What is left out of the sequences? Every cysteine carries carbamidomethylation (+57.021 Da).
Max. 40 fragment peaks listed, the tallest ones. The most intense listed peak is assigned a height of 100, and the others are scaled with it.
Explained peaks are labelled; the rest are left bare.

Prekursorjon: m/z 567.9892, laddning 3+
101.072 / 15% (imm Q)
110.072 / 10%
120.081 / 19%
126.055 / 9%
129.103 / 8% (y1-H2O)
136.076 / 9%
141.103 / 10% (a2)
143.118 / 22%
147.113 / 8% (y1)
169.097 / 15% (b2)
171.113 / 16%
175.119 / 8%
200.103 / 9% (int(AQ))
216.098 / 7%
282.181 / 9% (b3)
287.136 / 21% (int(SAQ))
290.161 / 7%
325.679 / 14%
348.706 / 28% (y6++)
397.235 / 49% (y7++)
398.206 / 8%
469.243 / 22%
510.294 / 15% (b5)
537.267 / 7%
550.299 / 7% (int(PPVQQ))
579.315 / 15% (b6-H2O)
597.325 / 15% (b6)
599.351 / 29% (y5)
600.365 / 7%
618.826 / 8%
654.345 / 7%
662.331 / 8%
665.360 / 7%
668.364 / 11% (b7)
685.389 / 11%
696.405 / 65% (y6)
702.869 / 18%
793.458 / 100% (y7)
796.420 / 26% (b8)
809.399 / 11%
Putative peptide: PALDISAQLPPPVQQK
Certainty: 99%
Monoisotopic mass: 1700.9461 Da
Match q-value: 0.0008
Protein: UTP4 small subunit processome component (UTP4, A0A8V0XWI9)
Protein positions: 665-680
Organism: Gallus gallus

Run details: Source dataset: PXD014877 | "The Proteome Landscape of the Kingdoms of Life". Sample conditions: organism: Gallus gallus; fraction: high-pH fraction 7. Enzyme: trypsin. Data were collected with HCD fragmentation on Q Exactive.